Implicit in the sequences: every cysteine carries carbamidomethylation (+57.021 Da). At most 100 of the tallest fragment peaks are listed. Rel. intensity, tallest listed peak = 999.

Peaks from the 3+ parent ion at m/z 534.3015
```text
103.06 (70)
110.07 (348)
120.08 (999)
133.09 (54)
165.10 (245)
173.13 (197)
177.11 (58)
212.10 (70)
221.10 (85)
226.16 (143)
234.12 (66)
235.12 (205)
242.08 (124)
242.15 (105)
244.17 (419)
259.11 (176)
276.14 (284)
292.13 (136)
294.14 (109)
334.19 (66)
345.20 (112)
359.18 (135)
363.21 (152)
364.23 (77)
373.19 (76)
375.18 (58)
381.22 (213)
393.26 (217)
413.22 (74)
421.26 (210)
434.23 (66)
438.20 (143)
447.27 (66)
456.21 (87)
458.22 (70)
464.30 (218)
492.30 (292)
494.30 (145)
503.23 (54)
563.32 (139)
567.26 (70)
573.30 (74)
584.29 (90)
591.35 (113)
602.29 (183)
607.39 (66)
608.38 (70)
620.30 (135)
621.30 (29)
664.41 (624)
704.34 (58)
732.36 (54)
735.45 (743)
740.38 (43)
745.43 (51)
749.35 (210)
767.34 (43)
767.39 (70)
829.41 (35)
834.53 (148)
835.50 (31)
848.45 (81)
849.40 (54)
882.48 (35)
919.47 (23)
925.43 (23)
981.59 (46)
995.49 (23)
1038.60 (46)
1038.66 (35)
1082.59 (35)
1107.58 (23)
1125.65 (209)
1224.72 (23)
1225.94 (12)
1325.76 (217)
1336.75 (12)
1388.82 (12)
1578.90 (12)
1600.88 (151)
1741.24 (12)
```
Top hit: FQTVSGFVAGLLHPK
Match probability: 99%
Mods: none
Molecular formula: C76H117N19O19
Explained intensity: 63%
Bond coverage: 12 of 14
Neutral mass: 1599.883 Da
Assignments: 110.07 imm H, 120.08 imm F, 226.16 y2-H2O+, 235.12 internal-HP, 242.15 internal-AGL, 244.17 y2+, 259.11 b2-NH3+, 276.14 b2+, 292.13 internal-SGF, 363.21 y3-H2O+, 364.23 internal-LLH, 381.22 y3+, 421.26 internal-GLLH, 494.30 y4+, 563.32 y11++, 602.29 b6-H2O+, 607.39 y5+, 620.30 b6+, 664.41 y6+, 735.45 y7+, 749.35 b7-H2O+, 834.53 y8+, 849.40 b8-NH3+, 919.47 b9-H2O+, 981.59 y9+, 1038.60 y10+, 1107.58 b11+, 1125.65 y11+, 1224.72 y12+, 1325.76 y13+, 1600.88 parent+

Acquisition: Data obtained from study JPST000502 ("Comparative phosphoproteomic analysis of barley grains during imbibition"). Experimental condition: organism: Hordeum vulgare; strain: Golden Promise; material: embryo; extract: phosphopeptide enrichment (HAMMOC, titania). The sample was digested using trypsin. Note that the instrument was TripleTOF 5600.